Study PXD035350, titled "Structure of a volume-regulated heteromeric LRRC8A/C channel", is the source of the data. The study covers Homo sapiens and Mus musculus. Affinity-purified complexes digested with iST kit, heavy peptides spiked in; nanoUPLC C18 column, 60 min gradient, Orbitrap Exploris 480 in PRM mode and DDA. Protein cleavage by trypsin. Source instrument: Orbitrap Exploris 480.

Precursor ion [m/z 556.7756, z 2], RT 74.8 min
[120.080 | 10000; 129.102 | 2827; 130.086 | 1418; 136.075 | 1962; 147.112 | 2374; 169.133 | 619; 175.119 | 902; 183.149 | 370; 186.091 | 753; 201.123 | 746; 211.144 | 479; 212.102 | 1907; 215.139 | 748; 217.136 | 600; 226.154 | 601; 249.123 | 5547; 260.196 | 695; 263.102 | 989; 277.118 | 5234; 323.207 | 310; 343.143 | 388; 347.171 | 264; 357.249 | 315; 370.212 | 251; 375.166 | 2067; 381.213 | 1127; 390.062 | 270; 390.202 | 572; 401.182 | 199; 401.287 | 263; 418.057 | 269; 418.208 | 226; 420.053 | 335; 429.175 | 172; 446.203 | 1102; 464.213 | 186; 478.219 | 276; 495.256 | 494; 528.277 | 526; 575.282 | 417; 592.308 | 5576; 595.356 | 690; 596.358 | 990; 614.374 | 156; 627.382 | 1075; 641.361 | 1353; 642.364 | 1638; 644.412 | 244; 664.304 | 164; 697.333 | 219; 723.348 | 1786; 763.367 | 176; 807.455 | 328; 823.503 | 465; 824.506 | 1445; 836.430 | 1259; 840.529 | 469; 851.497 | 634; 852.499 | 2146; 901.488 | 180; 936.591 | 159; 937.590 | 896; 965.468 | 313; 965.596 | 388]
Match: FEIMPNYAK
Estimated confidence: 0.99
Modifications: none; Formula: C52H77N11O14S; Error: -0.5 ppm; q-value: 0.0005; Organism: Homo sapiens; Measured neutral mass: 1111.537 Da
Peak assignments: {"147.112": "y1", "381.213": "y3", "495.256": "y4", "592.308": "y5", "723.348": "y6", "836.430": "y7", "965.468": "y8", "277.118": "b2", "390.202": "b3", "129.102": "y1-H2O", "130.086": "y1-NH3", "201.123": "y2-NH3", "575.282": "y5-NH3", "249.123": "a2", "212.102": "internal-PN", "343.143": "internal-MPN", "375.166": "internal-PNY", "446.203": "internal-PNYA", "120.080": "immonium F", "136.075": "immonium Y"}